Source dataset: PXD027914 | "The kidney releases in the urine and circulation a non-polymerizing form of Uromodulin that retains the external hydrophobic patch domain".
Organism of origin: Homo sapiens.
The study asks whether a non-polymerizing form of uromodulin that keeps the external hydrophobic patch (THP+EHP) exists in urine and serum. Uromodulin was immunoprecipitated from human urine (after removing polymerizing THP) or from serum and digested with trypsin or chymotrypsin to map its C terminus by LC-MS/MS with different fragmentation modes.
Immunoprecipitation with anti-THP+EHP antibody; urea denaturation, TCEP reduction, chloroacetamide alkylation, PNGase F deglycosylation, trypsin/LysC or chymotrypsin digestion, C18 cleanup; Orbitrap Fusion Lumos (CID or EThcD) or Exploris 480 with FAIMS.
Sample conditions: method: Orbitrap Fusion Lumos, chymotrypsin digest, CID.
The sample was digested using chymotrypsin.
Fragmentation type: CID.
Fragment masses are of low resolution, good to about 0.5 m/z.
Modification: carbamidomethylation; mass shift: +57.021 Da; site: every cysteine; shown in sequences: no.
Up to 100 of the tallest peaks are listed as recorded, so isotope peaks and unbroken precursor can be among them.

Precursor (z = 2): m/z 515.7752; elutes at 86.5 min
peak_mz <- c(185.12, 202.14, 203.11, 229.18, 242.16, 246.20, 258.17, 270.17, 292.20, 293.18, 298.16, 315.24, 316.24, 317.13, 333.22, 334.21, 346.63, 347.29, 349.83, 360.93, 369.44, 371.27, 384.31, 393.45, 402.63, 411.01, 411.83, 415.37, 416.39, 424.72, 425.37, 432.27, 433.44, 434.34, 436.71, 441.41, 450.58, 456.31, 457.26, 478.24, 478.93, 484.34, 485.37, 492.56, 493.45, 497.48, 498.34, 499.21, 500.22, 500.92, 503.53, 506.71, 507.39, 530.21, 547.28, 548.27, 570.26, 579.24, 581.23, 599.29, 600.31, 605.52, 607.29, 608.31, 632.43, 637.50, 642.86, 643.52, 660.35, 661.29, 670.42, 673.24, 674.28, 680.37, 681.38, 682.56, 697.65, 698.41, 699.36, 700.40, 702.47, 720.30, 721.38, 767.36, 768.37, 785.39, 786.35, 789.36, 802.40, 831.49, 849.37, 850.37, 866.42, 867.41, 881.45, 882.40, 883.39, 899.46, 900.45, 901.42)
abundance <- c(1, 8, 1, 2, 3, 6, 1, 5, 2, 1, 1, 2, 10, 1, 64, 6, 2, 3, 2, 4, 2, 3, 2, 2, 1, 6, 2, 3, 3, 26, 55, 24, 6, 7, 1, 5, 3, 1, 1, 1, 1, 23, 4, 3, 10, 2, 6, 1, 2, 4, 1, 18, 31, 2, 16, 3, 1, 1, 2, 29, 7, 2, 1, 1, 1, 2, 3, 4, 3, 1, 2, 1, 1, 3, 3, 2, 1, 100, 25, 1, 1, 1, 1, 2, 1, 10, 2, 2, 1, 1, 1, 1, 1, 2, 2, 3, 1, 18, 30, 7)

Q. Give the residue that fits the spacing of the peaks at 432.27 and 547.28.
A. A gap of 115.01 fits aspartate (D), residue mass 115.03.

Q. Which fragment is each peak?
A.
y2	246.20
y3	333.22
y4	432.27
y5	547.28
y6	660.35
y7	789.36
b2	242.16
b3	371.27
b4	484.34
b5	599.29
b6	698.41
b7	785.39
b8	899.46
y3-NH3	316.24
y5-NH3	530.21
y8-NH3	900.45
b6-H2O	680.37
b6-NH3	681.38
b7-H2O	767.36
b8-H2O	881.45
b8-NH3	882.40
parent-H2O^2	506.71
y4 iso1	433.44
b4 iso1	485.37
y5 iso1	548.27
b5 iso1	600.31
y6 iso1	661.29
b6 iso1	699.36
b7 iso1	786.35
b8-NH3 iso1	883.39
y8-NH3 iso1	901.42

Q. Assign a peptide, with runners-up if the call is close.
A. LQELDVSNL 0.99

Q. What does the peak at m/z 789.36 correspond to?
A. Identity of m/z 789.36: y7 - the last 7 residues (ELDVSNL), charge 1+.